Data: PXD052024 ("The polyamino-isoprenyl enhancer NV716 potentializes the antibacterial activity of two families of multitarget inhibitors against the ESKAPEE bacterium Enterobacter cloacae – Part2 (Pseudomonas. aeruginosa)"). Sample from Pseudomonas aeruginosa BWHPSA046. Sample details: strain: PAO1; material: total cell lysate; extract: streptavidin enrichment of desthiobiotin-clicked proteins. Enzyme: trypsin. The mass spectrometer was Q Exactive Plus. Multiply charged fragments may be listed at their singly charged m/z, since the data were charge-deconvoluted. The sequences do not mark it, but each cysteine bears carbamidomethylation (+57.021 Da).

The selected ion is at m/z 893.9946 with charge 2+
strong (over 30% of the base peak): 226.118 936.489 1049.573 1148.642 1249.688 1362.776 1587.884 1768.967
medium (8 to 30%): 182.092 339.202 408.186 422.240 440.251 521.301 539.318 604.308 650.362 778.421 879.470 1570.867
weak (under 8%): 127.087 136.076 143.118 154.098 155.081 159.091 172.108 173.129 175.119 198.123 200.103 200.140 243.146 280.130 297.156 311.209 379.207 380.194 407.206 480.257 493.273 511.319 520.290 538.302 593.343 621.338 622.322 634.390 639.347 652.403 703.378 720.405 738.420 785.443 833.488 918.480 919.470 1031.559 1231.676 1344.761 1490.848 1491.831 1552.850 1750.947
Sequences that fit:
* QAPQLTVLGTQGLTGFR, probability 0.99
Modifications: none
Formula: C79H131N23O24
Monoisotopic mass: 1785.9737 Da
Cleavages seen: 14 of 16
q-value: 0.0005
Observed mass: 1785.975 Da
Order not fixed by the main ion series: Q1-A2, G15-F16
Fragment matches: a2 at 172.108, y1 at 175.119, b2-H2O at 182.092, int(PQ-CO) at 198.123, b2 at 200.103, int(PQ) at 226.118, b3-NH3 at 280.130, b3 at 297.156, int(PQL) at 339.202, y3 at 379.207, b4-H2O at 407.206, b4-NH3 at 408.186, int(PQLT) at 440.251, y4 at 480.257, b5-H2O at 520.290, b5 at 538.302, int(PQLTV) at 539.318, y5 at 593.343, b6-H2O at 621.338, b6-NH3 at 622.322, b6 at 639.347, y6 at 650.362, int(PQLTVL) at 652.403, b7-H2O at 720.405, b7 at 738.420, y7 at 778.421, y15-H2O 2+ at 785.443, b8-H2O at 833.488, y8 at 879.470, y9-H2O at 918.480, y9-NH3 at 919.470, y9 at 936.489, y10-H2O at 1031.559, y10 at 1049.573, y11 at 1148.642, y12-H2O at 1231.676, y12 at 1249.688, y13-H2O at 1344.761, y13 at 1362.776, y15-NH3 at 1570.867, y15 at 1587.884